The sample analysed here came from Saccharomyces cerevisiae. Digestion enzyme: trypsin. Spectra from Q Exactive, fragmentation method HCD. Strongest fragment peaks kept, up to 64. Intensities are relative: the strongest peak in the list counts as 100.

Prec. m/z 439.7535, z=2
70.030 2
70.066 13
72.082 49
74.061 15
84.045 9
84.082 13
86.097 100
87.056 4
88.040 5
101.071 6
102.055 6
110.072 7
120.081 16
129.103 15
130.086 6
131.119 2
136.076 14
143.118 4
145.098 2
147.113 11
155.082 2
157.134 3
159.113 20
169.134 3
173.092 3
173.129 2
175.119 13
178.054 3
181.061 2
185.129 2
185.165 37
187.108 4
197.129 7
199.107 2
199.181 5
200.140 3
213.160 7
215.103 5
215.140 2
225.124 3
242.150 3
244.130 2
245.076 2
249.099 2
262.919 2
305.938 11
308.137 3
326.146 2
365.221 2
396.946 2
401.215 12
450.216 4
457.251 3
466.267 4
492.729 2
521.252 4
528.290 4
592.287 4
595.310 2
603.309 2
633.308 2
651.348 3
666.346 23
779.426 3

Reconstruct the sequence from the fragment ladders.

The precursor m/z of 439.7535 at charge 2+ translates to a neutral mass of 877.492 Da.

Start at 19.018 (water plus a proton) and follow the y series from the C-terminus:
y1 147.113: +128.095 = K
y3 365.221: +218.108 = a mass that would fit A + F
y4 466.267: +101.046 = T
y5 595.310: +129.043 = E
y6 666.346: +71.036 = A
y7 779.426: +113.080 = L/I
Step from the final y ion to the whole peptide (MH+): 99.07 = V

That gives VLAET[218.108 Da]K; these steps do not settle the rest. Leu and Ile weigh the same, so both are written L.

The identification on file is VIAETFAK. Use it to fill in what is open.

218.108 = FA (calculated 218.106)
Peptide mass: 877.491 Da (calculated).

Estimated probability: 0.99
Annotated peaks: y1 147.113 | y3 365.221 | y4 466.267 | y5 595.310 | y6 666.346 | y7 779.426 | b2 213.160 | y1-18 129.103 | y1-17 130.086 | y2-18 200.140 | y4-17^2+ 225.124 | a2 185.165 | internal-IA-28 157.134 | internal-IA 185.129 | V immonium 72.082 | T immonium 74.061 | E-18 immonium 84.045 | K-17 immonium 84.082 | L/I immonium 86.097 | E immonium 102.055 | F immonium 120.081